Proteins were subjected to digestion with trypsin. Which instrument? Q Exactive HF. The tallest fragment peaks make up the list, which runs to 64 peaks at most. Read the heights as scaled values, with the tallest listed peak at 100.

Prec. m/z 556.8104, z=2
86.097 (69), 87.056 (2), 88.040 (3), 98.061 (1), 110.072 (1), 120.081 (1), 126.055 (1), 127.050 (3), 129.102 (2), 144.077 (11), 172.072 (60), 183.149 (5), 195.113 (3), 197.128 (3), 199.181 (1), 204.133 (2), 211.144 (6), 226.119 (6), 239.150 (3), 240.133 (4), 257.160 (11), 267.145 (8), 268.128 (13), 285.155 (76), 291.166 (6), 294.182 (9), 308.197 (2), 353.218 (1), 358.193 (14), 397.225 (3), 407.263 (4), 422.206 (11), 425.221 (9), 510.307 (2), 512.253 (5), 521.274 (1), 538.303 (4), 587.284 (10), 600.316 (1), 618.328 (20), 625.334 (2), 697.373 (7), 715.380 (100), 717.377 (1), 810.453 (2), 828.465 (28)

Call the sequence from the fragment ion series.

Taking the precursor at m/z 556.8104 with its charge of 2+, we get a neutral mass of 1111.606 Da.

y ions, from the C-terminus, starting at water plus a proton (19.018):
y2 204.133: +185.115 = possibly G + K (order not shown)
y3 291.166: +87.033 = S
y4 422.206: +131.040 = M
y5 521.274: +99.068 = V
y6 618.328: +97.054 = P
y7 715.380: +97.052 = P
y8 828.465: +113.085 = L/I
From the last y ion up to MH+: 284.15 = possibly Q + R (order not shown)

b ladder, starting at 1.007 for a proton, read from the N-terminus:
b2 172.072: +171.065 = possibly G + N (order not shown)
b3 285.155: +113.083 = L/I

Result: <171.065>LLPPVMS<185.115>, incomplete where a mass is shown. Any L could be I.

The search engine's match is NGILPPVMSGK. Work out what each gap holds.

171.065 Da is NG, whose residues add up to 171.064.
185.115 Da is GK, whose residues add up to 185.116.
Total: 1111.606 Da calculated, 1111.606 Da from the precursor.

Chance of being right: 99%
Fragment matches:
mz,ion
86.097,imm L/I
87.056,a1+
129.102,y1-H2O+
144.077,a2+
172.072,b2+
183.149,internal-LP-CO
195.113,internal-PP
197.128,internal-PV
204.133,y2+
211.144,internal-LP
257.160,a3+
267.145,b3-H2O+
268.128,b3-NH3+
285.155,b3+
291.166,y3+
294.182,internal-PPV
308.197,internal-LPP
358.193,y7++
407.263,internal-LPPV
422.206,y4+
425.221,internal-PPVM
512.253,internal-PPVMS
521.274,y5+
600.316,y6-H2O+
618.328,y6+
697.373,y7-H2O+
715.380,y7+
810.453,y8-H2O+
828.465,y8+